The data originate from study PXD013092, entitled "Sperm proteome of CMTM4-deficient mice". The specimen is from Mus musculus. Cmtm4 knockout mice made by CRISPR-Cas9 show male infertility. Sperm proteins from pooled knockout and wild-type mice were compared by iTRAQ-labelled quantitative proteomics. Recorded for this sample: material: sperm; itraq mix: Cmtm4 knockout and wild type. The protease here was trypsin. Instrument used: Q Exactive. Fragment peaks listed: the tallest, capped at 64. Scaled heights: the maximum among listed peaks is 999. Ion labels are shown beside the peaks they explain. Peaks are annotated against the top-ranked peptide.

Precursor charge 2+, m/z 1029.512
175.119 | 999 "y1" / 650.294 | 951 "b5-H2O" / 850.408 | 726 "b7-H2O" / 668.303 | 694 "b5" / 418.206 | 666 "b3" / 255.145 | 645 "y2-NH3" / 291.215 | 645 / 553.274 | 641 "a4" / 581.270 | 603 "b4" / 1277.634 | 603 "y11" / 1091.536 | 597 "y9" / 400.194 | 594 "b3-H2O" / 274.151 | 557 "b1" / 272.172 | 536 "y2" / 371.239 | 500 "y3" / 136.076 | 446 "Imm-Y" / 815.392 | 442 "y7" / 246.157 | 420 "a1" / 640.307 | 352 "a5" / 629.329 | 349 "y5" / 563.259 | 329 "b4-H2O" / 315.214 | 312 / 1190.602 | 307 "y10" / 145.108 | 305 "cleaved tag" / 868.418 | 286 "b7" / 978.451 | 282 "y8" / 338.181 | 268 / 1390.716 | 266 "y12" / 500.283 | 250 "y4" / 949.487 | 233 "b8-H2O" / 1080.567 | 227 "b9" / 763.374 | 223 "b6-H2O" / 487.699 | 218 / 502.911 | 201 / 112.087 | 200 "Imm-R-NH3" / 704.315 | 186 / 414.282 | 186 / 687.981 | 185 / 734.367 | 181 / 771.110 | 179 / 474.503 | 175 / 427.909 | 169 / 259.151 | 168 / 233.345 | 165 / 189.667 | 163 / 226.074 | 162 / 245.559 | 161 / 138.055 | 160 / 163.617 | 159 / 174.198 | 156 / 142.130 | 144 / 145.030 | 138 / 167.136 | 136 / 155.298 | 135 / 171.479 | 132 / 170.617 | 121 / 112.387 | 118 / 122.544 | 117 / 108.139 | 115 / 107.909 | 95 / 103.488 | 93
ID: (itraq4)-EGSYSISVLYGEEEVPR
How sure: confident
Modifications: an iTRAQ 4-plex tag on the N-terminus
Elemental formula: C88[13C]3H140N21[15N]O32
Monoisotopic mass: 2057.0075 Da
Matched intensity: 72%
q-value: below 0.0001
Species: Mus musculus
Residues the ladder does not order: G2-S3, G11-E12